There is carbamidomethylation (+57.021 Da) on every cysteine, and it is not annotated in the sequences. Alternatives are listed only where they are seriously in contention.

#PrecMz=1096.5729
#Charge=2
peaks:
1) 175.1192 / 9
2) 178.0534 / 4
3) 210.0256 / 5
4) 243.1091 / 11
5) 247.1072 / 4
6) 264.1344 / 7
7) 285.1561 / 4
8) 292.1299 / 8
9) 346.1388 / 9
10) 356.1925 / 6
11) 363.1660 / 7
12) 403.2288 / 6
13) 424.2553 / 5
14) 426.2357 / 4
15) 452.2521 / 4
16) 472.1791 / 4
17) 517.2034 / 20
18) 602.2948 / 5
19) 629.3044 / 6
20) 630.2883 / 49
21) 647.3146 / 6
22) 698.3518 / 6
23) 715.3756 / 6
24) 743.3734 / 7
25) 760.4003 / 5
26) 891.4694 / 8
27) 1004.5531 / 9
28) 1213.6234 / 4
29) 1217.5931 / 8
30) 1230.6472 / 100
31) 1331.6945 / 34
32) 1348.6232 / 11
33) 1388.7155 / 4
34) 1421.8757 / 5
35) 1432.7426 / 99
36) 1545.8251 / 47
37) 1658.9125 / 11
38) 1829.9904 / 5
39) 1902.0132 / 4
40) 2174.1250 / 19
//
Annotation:
ion	m/z
y1+ +R	175.1192
y3+ +VE	403.2288
y7+	891.4694
y8+ +I	1004.5531
y10+ +PE	1230.6472
y11+ +T	1331.6945
y12+ +T	1432.7426
y13+ +I	1545.8251
y14+ +L	1658.9125
y16+ +GN	1829.9904
b2+ +QY	292.1299
b3+ +A	363.1660
b6+ +GNL	647.3146
b7+ +I	760.4003
y10-NH3+	1213.6234
b3-NH3+	346.1388
b5-NH3+	517.2034
b6-H2O+	629.3044
b6-NH3+	630.2883
b7-NH3+	743.3734
a2+	264.1344
AGN internal	243.1091
GNL internal	285.1561
AGNL internal	356.1925
Potential peptides:
- QYAGNLITTPEINNFIVER 99%
Formula: C98H154N26O31; Matched intensity: 83%; From protein: Signal recognition particle subunit SRP68 (SRP68, P38687); Protein's organism: Saccharomyces cerevisiae; Measured neutral mass: 2191.131 Da; Order not shown by the fragments: Q1-Y2, G4-N5, P10-E11, N13-I16, V17-E18

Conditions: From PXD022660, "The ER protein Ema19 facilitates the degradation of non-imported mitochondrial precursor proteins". Species listed for the study: Chlamydomonas reinhardtii and Saccharomyces cerevisiae. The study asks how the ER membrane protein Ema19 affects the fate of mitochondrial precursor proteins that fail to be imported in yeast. Conditions of this sample: material: cell lysate; medium: full medium with 2% glucose; extract: GFP-Trap co-immunoprecipitation, on-bead tryptic digest. Proteolysis: trypsin. The peptides were measured on Q Exactive HF. Multiply charged fragments may be listed at their singly charged m/z, since the data were charge-deconvoluted.